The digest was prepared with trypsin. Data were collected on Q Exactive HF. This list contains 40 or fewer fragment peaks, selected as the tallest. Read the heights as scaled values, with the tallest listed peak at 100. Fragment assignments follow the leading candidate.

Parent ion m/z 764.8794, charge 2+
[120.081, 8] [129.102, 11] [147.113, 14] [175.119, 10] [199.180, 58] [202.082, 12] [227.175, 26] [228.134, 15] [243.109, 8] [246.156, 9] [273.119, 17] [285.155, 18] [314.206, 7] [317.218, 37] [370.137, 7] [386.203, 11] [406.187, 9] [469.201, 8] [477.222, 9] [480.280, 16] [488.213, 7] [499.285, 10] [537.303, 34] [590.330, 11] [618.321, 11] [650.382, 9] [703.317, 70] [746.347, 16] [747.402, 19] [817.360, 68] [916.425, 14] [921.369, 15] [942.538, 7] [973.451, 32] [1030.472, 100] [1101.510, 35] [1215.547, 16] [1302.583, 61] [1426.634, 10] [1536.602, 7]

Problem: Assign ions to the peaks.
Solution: 175.119 y1+; 199.180 a2+; 202.082 SN internal; 227.175 b2+; 243.109 NAG internal; 246.156 y2+; 273.119 SNA internal; 285.155 AGGV internal; 314.206 b3+; 386.203 ISNA internal; 406.187 y3+; 477.222 y4+; 499.285 b5+; 703.317 y6+; 817.360 y7+; 916.425 y8+; 973.451 y9+; 1030.472 y10+; 1101.510 y11+; 1215.547 y12+; 1302.583 y13+

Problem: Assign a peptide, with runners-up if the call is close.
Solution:
1) LISNAGGVNPEAC[Carbamidomethyl]AR (confidence 0.99)